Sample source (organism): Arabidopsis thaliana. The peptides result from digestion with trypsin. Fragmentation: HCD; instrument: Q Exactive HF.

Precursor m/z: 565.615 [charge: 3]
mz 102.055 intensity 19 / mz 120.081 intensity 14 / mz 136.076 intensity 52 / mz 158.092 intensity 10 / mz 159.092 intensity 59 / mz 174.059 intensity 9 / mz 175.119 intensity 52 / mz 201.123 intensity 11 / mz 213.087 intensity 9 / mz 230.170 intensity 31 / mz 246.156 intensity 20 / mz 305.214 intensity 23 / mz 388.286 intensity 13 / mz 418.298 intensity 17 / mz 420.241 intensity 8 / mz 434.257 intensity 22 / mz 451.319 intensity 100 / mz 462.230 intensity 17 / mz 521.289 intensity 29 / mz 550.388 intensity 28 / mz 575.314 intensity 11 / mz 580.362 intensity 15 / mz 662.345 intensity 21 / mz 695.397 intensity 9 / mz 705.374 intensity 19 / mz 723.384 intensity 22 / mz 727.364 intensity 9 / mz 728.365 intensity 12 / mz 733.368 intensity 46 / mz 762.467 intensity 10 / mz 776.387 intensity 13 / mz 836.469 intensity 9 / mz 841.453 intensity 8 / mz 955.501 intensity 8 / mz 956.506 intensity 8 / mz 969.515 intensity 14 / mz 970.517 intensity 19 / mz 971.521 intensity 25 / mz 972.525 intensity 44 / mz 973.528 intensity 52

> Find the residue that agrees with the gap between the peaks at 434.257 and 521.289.
The residue mass of serine (S) is 87.032, which matches the gap of 87.032.

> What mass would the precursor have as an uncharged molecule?
1693.823 Da. Working: subtract the proton mass 1.00728 from the m/z, then multiply by 3.

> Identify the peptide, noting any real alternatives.
[+304.2071]-ESPDWNSLSEAR
Certainty: 99%
Alternatives: none in contention

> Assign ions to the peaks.
159.092 imm. W, 175.119 y1+, 733.368 b4+, 521.289 b2+, 305.214 tag ion, 434.257 b1+, 662.345 y6+, 246.156 y2+, 102.055 imm. E, 705.374 a4+, 462.230 y4+, 776.387 y7+, 575.314 y5+, 158.092 y1-NH3+

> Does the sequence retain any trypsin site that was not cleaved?
Missed cleavages: none.